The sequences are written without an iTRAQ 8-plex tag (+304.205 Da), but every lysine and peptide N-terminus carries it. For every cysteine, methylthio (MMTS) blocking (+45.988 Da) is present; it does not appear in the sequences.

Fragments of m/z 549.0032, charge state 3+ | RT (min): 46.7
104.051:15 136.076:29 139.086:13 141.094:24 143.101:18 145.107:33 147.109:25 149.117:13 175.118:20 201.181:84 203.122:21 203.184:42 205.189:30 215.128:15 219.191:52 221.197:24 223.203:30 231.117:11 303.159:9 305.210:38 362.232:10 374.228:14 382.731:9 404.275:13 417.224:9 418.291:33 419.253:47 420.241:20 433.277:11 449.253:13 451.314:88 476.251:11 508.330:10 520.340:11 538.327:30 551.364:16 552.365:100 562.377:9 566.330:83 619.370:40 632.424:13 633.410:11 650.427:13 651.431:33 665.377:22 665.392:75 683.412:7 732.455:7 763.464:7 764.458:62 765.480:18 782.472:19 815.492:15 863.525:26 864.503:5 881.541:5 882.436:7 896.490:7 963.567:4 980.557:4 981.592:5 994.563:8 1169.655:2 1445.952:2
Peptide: NFVVVMVTK (almost certain, 99%)
Mods: only the fixed ones
Precursor mass error: -1.0 ppm
Share of listed intensity explained: 39%
Bonds covered: 7 of 8
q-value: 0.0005
Residues whose order the peaks leave open: F2-V3
Peak assignments: y(2) (552.365) | y(1) (451.314) | b(3) (665.392) | b(4) (764.458) | b(1) (419.253) | whole tag (305.210) | y(3) (651.431) | a(2) (538.327) | b(5) (863.525) | int. VM-CO (203.122) | y(4) (782.472) | M immonium (104.051) | int. VM (231.117) | y(4)-H2O²⁺ (382.731) | b(6) (994.563) | y(5) (881.541)

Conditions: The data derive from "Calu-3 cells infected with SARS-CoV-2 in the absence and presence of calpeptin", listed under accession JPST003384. Organism: Homo sapiens. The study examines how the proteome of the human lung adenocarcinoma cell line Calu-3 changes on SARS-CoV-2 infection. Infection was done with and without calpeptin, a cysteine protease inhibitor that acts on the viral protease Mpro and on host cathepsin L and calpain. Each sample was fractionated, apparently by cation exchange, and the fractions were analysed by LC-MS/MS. Sample details: strain: Calu-3; material: cells. The proteins underwent trypsin digestion. The experiment used TripleTOF 5600 as its mass spectrometer.